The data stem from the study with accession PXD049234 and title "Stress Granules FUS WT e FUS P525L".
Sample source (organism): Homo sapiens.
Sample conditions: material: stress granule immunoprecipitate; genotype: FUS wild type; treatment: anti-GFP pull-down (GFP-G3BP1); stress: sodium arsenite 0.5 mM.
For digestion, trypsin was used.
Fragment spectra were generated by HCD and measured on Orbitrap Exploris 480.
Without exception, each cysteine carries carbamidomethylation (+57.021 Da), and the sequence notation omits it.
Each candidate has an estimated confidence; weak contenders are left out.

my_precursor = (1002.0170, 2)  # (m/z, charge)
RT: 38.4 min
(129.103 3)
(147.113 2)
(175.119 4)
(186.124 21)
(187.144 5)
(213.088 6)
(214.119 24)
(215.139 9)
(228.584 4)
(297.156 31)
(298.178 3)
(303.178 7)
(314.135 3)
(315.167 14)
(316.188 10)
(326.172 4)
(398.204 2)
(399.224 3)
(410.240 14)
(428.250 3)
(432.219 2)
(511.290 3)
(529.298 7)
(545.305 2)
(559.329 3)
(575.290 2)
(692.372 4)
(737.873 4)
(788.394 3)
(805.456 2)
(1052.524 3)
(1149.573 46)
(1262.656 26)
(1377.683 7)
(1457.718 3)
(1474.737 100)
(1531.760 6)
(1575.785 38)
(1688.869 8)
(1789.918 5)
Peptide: NVTITPDLPSCIFLEQR
Reliability: 99%
Monoisotopic mass: 2002.0194 Da
Intensity explained: 95%
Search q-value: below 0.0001
Species: Homo sapiens
Observed mass: 2002.019 Da
Residues the ladder does not order: N1-V2, S10-C11
Interpreted peaks:
(129.103 3) = ?
(147.113 2) = ?
(175.119 4) = y1
(186.124 21) = a2
(187.144 5) = int. TI-CO
(213.088 6) = int. PD
(214.119 24) = b2
(215.139 9) = int. TI
(228.584 4) = ?
(297.156 31) = b3-H2O
(298.178 3) = int. LPS
(303.178 7) = y2
(314.135 3) = int. TPD
(315.167 14) = b3
(316.188 10) = int. TIT
(326.172 4) = int. PDL
(398.204 2) = ?
(399.224 3) = ?
(410.240 14) = b4-H2O
(428.250 3) = b4
(432.219 2) = y3
(511.290 3) = b5-H2O
(529.298 7) = b5
(545.305 2) = y4
(559.329 3) = ?
(575.290 2) = y9^2
(692.372 4) = y5
(737.873 4) = y12^2
(788.394 3) = y13^2
(805.456 2) = y6
(1052.524 3) = y8
(1149.573 46) = y9
(1262.656 26) = y10
(1377.683 7) = y11
(1457.718 3) = y12-NH3
(1474.737 100) = y12
(1531.760 6) = ?
(1575.785 38) = y13
(1688.869 8) = y14
(1789.918 5) = y15